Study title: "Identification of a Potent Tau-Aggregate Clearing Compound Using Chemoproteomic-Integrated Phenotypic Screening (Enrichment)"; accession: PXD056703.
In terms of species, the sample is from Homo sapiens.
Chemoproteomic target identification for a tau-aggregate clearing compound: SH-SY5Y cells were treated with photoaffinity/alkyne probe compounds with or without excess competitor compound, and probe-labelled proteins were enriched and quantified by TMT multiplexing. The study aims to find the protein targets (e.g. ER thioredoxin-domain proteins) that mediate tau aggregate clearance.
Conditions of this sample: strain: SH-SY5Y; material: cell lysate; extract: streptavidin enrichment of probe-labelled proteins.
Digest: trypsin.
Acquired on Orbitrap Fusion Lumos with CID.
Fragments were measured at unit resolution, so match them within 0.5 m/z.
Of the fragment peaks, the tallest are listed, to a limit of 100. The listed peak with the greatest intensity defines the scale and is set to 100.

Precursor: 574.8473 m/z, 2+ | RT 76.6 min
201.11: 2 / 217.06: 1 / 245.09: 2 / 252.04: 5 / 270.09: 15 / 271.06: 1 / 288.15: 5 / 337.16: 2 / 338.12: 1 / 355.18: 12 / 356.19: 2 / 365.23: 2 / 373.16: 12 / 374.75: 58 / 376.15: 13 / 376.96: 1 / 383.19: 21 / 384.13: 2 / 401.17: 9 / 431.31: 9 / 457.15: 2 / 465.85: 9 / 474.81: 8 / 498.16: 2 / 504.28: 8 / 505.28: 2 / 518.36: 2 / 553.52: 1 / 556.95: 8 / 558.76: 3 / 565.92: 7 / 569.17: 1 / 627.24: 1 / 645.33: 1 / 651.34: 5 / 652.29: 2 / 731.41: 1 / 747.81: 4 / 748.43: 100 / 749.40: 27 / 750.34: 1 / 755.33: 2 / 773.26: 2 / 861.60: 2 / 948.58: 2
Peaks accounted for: 376.15 is y1; 504.28 is y2; 651.34 is y3; 748.43 is y4; 374.75 is y4++; 431.31 is y5++; 474.81 is y6++; 288.15 is b3; 401.17 is b4; 645.33 is b6; 773.26 is b7; 465.85 is y6-H2O++; 270.09 is b3-H2O; 383.19 is b4-H2O; 755.33 is b7-H2O; 373.16 is a4; 565.92 is parent-H2O++; 376.96 is y1 iso1; 384.13 is b4-H2O iso1; 505.28 is y2 iso1; 652.29 is y3 iso1; 749.40 is y4 iso1
Leading candidate: LSSLPFQK(+229.16) - confident, 99%
Modified residues: a TMT 6/10/11-plex tag on K8; Elemental formula: C51[13C]4H90N11[15N]O14; Precursor error: -0.3 ppm; Intensity explained: 84%; Organism: Homo sapiens; Order taken from the database: L1-S2